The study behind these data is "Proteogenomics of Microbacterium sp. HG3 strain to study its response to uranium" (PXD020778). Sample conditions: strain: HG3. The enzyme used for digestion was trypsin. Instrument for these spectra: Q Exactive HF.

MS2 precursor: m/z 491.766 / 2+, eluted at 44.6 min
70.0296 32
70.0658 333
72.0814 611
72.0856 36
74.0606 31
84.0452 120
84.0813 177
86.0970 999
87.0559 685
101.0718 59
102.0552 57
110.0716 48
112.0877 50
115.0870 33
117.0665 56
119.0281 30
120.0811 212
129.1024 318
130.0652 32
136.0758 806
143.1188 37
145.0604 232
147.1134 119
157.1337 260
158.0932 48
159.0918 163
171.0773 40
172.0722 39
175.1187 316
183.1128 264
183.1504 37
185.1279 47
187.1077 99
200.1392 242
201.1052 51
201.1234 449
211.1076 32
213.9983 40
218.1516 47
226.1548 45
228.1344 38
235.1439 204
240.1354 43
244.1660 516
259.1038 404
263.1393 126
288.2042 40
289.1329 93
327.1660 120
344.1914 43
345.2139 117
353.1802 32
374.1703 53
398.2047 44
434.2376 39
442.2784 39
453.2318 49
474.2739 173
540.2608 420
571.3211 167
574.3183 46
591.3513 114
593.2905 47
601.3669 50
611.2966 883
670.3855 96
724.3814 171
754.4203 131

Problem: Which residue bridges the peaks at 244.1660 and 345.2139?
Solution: The residue mass of threonine (T) is 101.0477, which matches the gap of 101.0479.

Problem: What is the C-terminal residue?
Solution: Lysine (K)

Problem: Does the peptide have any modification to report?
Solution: No, nothing to report.

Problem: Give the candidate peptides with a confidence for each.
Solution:
1) EVYVFTPK (confidence 0.98)

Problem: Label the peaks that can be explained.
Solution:
mz,ion
70.0658,imm. P
72.0814,imm. V
74.0606,imm. T
84.0452,imm. E-H2O
84.0813,imm. K-NH3
102.0552,a1
120.0811,imm. F
129.1024,y1-H2O
136.0758,imm. Y
147.1134,y1
201.1234,a2
211.1076,b2-H2O
226.1548,y2-H2O
244.1660,y2
345.2139,y3
374.1703,b3-H2O
474.2739,y4-H2O
591.3513,y5
754.4203,y6
Likely also present: SGNIASFMR [z=2] - b2 145.0604, y1 175.1187, b3 259.1038, y3 453.2318, y4 540.2608, y5 611.2966, y6 724.3814